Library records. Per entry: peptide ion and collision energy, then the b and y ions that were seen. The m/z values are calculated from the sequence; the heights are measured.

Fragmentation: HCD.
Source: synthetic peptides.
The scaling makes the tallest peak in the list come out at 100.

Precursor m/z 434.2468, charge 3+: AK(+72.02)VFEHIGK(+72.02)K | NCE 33
MZ 147.11 INT 45 [y(1)]
MZ 272.16 INT 51 [b(2)]
MZ 327.70 INT 61 [y(5)^2]
MZ 347.23 INT 24 [y(2)]
MZ 371.23 INT 32 [b(3)]
MZ 392.22 INT 14 [y(6)^2]
MZ 404.25 INT 100 [y(3)]
MZ 465.76 INT 53 [y(7)^2]
MZ 515.29 INT 36 [y(8)^2]
MZ 517.33 INT 82 [y(4)]
MZ 615.35 INT 7 [y(9)^2]
MZ 654.39 INT 60 [y(5)]
MZ 783.44 INT 50 [y(6)]
MZ 784.40 INT 10 [b(6)]
MZ 930.50 INT 57 [y(7)]
MZ 1029.57 INT 6 [y(8)]

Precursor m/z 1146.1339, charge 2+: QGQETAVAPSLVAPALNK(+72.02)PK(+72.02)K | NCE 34
MZ 147.11 INT 4 [y(1)]
MZ 186.09 INT 15 [b(2)]
MZ 314.15 INT 16 [b(3)]
MZ 347.23 INT 5 [y(2)]
MZ 443.19 INT 8 [b(4)]
MZ 444.28 INT 56 [y(3)]
MZ 615.27 INT 14 [b(6)]
MZ 644.40 INT 22 [y(4)]
MZ 714.34 INT 6 [b(7)]
MZ 758.44 INT 22 [y(5)]
MZ 785.38 INT 12 [b(8)]
MZ 871.52 INT 16 [y(6)]
MZ 1039.61 INT 87 [y(8)]
MZ 1110.65 INT 48 [y(9)]
MZ 1209.72 INT 17 [y(10)]
MZ 1322.80 INT 10 [y(11)]
MZ 1409.84 INT 7 [y(12)]
MZ 1506.89 INT 100 [y(13)]
MZ 1577.93 INT 50 [y(14)]
MZ 1676.99 INT 9 [y(15)]
MZ 1748.03 INT 6 [y(16)]

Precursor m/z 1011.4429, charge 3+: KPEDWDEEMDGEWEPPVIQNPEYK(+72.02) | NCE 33
MZ 226.15 INT 12 [b(2)]
MZ 470.22 INT 23 [b(4)]
MZ 771.33 INT 21 [b(6)]
MZ 900.37 INT 30 [b(7)]
MZ 1029.42 INT 49 [b(8)]
MZ 1160.46 INT 26 [b(9)]
MZ 1275.48 INT 34 [b(10)]
MZ 1332.50 INT 30 [b(11)]
MZ 1461.55 INT 100 [b(12)]

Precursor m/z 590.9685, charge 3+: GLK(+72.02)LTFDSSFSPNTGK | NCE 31
MZ 147.11 INT 100 [y(1)]
MZ 171.11 INT 10 [b(2)]
MZ 204.13 INT 12 [y(2)]
MZ 258.64 INT 19 [y(5)^2]
MZ 293.18 INT 2 [b(5)^2]
MZ 302.16 INT 9 [y(6)^2]
MZ 305.18 INT 13 [y(3)]
MZ 371.23 INT 59 [b(3)]
MZ 375.69 INT 3 [y(7)^2]
MZ 419.22 INT 14 [y(4)]
MZ 462.72 INT 1 [y(9)^2]
MZ 467.75 INT 1 [b(8)^2]
MZ 484.31 INT 9 [b(4)]
MZ 516.28 INT 85 [y(5)]
MZ 520.24 INT 30 [y(10)^2]
MZ 585.36 INT 18 [b(5)]
MZ 603.31 INT 81 [y(6)]
MZ 628.31 INT 2 [b(11)^2]
MZ 732.43 INT 8 [b(6)]
MZ 733.86 INT 60 [b(13)^2]
MZ 750.38 INT 38 [y(7)]
MZ 784.39 INT 2 [b(14)^2]
MZ 837.41 INT 26 [y(8)]
MZ 847.46 INT 20 [b(7)]
MZ 924.44 INT 4 [y(9)]
MZ 1021.52 INT 3 [b(9)]
MZ 1039.47 INT 2 [y(10)]

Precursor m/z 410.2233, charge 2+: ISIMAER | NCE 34
MZ 175.12 INT 43 [y(1)]
MZ 201.12 INT 27 [b(2)]
MZ 253.62 INT 1 [y(4)^2]
MZ 304.16 INT 3 [y(2)]
MZ 314.21 INT 1 [b(3)]
MZ 375.20 INT 22 [y(3)]
MZ 506.24 INT 59 [y(4)]
MZ 619.32 INT 50 [y(5)]
MZ 706.36 INT 100 [y(6)]

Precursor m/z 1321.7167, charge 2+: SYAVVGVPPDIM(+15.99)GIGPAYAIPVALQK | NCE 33
MZ 147.11 INT 10 [y(1)]
MZ 251.10 INT 21 [b(2)]
MZ 275.17 INT 13 [y(2)]
MZ 322.14 INT 52 [b(3)]
MZ 388.26 INT 14 [y(3)]
MZ 421.21 INT 27 [b(4)]
MZ 459.29 INT 17 [y(4)]
MZ 520.28 INT 7 [b(5)]
MZ 577.30 INT 30 [b(6)]
MZ 655.41 INT 100 [y(6)]
MZ 676.37 INT 13 [b(7)]
MZ 768.50 INT 10 [y(7)]
MZ 839.53 INT 6 [y(8)]
MZ 984.04 INT 43 [y(19)^2]
MZ 1002.60 INT 3 [y(9)]
MZ 1170.69 INT 11 [y(11)]
MZ 1227.71 INT 25 [y(12)]
MZ 1340.79 INT 3 [y(13)]
MZ 1397.82 INT 8 [y(14)]
MZ 1870.01 INT 4 [y(18)]
MZ 1967.07 INT 18 [y(19)]

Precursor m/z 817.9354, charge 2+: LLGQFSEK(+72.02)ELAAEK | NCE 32
MZ 147.11 INT 30 [y(1)]
MZ 227.18 INT 100 [b(2)]
MZ 276.16 INT 28 [y(2)]
MZ 284.20 INT 21 [b(3)]
MZ 347.19 INT 61 [y(3)]
MZ 412.26 INT 28 [b(4)]
MZ 418.23 INT 82 [y(4)]
MZ 430.74 INT 1 [y(7)^2]
MZ 495.26 INT 3 [y(8)^2]
MZ 531.31 INT 61 [y(5)]
MZ 538.78 INT 7 [y(9)^2]
MZ 559.32 INT 16 [b(5)]
MZ 609.32 INT 3 [b(10)^2]
MZ 612.31 INT 6 [y(10)^2]
MZ 644.84 INT 1 [b(11)^2]
MZ 646.36 INT 2 [b(6)]
MZ 660.36 INT 43 [y(6)]
MZ 676.34 INT 1 [y(11)^2]
MZ 680.36 INT 1 [b(12)^2]
MZ 704.85 INT 4 [y(12)^2]
MZ 761.39 INT 6 [y(13)^2]
MZ 775.40 INT 3 [b(7)]
MZ 860.47 INT 24 [y(7)]
MZ 975.51 INT 3 [b(8)]
MZ 989.51 INT 16 [y(8)]
MZ 1076.55 INT 26 [y(9)]
MZ 1104.56 INT 1 [b(9)]
MZ 1223.62 INT 6 [y(10)]

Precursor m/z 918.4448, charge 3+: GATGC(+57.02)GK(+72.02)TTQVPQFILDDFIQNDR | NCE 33
MZ 129.07 INT 3 [b(2)]
MZ 175.12 INT 24 [y(1)]
MZ 230.11 INT 8 [b(3)]
MZ 287.14 INT 1 [b(4)]
MZ 290.15 INT 7 [y(2)]
MZ 323.17 INT 1 [y(5)^2]
MZ 396.70 INT 1 [y(6)^2]
MZ 404.19 INT 16 [y(3)]
MZ 447.17 INT 1 [b(5)]
MZ 504.19 INT 5 [b(6)]
MZ 532.25 INT 34 [y(4)]
MZ 568.27 INT 2 [y(9)^2]
MZ 624.81 INT 1 [y(10)^2]
MZ 645.33 INT 23 [y(5)]
MZ 698.35 INT 1 [y(11)^2]
MZ 704.30 INT 1 [b(7)]
MZ 762.38 INT 1 [y(12)^2]
MZ 792.40 INT 39 [y(6)]
MZ 805.35 INT 1 [b(8)]
MZ 810.90 INT 11 [y(13)^2]
MZ 860.44 INT 1 [y(14)^2]
MZ 906.40 INT 1 [b(9)]
MZ 907.43 INT 45 [y(7)]
MZ 1022.45 INT 77 [y(8)]
MZ 1055.00 INT 1 [b(19)^2]
MZ 1133.53 INT 1 [b(11)]
MZ 1135.54 INT 100 [y(9)]
MZ 1248.62 INT 35 [y(10)]
MZ 1395.69 INT 32 [y(11)]
MZ 1505.71 INT 1 [b(14)]
MZ 1523.75 INT 4 [y(12)]
MZ 1620.80 INT 19 [y(13)]
MZ 1719.87 INT 1 [y(14)]

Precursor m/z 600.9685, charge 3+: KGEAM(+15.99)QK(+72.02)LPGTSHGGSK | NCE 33
MZ 348.19 INT 6 [y(4)]
MZ 414.20 INT 34 [y(9)^2]
MZ 431.21 INT 28 [b(7)^2]
MZ 485.25 INT 6 [y(5)]
MZ 661.30 INT 7 [b(6)]
MZ 673.33 INT 7 [y(7)]
MZ 730.35 INT 11 [y(8)]
MZ 827.40 INT 100 [y(9)]
MZ 861.41 INT 23 [b(7)]
MZ 974.50 INT 10 [b(8)]

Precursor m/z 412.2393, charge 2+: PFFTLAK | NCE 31
MZ 147.11 INT 71 [y(1)]
MZ 218.15 INT 51 [y(2)]
MZ 245.13 INT 39 [b(2)]
MZ 331.23 INT 18 [y(3)]
MZ 363.71 INT 2 [y(6)^2]
MZ 392.20 INT 15 [b(3)]
MZ 432.28 INT 21 [y(4)]
MZ 493.24 INT 14 [b(4)]
MZ 579.35 INT 100 [y(5)]
MZ 606.33 INT 2 [b(5)]
MZ 677.37 INT 2 [b(6)]
MZ 726.42 INT 90 [y(6)]